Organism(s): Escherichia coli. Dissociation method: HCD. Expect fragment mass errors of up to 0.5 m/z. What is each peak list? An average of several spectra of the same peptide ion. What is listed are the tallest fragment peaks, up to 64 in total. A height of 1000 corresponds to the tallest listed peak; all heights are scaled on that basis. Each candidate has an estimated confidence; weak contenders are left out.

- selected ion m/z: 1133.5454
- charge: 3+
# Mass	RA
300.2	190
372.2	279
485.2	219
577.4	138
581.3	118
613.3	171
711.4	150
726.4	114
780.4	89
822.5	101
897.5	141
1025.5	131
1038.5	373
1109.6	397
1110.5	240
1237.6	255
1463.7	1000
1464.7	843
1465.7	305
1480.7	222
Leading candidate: GAPNC[Carbamidomethyl]LLLADLPFM[Oxidation]AYATPEQAFENAATVMR [90%]
Modifications: carbamidomethylation on C5 and oxidation on M14
Formula: C150H232N38O46S3
Monoisotopic mass: 3397.6145 Da
Share of listed intensity explained: 69%
Source protein: 3-methyl-2-oxobutanoate hydroxymethyltransferase (panB, P31057)
Protein positions: 75-105
Annotated peaks: 577.4: y5, 1038.5: y9, 1109.6: y10, 1237.6: y11, 1463.7: y13, 613.3: b6, 726.4: b7, 1025.5: b10, 822.5: b8-NH3, 1110.5: y10 iso1, 1464.7: y13 iso1